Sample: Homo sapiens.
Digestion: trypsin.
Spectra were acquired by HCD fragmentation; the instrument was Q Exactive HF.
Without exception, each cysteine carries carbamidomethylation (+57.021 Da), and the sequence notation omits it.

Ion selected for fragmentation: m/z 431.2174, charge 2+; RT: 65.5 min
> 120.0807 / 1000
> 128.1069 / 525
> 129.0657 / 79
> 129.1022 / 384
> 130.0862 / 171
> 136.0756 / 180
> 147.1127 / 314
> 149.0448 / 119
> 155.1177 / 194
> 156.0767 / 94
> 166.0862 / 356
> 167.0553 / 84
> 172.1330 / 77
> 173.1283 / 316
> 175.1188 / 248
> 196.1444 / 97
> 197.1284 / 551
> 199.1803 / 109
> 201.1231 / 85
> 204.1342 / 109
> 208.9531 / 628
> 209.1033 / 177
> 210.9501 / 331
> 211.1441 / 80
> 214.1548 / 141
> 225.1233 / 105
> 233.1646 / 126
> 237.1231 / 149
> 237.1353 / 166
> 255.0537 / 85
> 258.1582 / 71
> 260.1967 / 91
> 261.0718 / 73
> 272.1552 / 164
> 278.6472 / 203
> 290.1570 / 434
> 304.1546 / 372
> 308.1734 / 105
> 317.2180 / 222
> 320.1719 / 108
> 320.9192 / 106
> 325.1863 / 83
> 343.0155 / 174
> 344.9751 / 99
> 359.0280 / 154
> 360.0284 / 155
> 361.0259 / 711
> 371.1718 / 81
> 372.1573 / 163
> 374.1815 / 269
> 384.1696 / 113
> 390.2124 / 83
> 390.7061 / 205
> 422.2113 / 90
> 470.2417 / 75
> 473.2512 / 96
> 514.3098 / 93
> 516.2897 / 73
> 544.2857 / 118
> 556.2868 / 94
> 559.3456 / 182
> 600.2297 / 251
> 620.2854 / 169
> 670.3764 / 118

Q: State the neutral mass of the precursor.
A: 860.420 Da, the result of (m/z minus 1.00728) times 2.

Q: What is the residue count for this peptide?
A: It contains 7 residues.

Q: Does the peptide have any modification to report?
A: The answer is yes: oxidation on M3.

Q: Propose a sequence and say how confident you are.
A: QLM[Oxidation]VHAF
Confidence in the match: high
Lower-ranked matches: none close

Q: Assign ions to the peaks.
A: 166.09 y_1 +F, 237.12 y_2 +A, 374.18 y_3 +H, 473.25 y_4 +V, 620.29 y_5 +M[Oxidation], 556.29 y_5-CH4SO, 225.12 b_2-NH3, 325.19 b_3-CH4SO, 371.17 b_3-H2O, 372.16 b_3-NH3, 470.24 b_4-H2O, 304.15 b_5-H2O^2, 214.15 a_2, 422.21 prec-H2O^2, 308.17 internal VHA, 384.17 internal M[Oxidation]VH, 120.08 imm(F)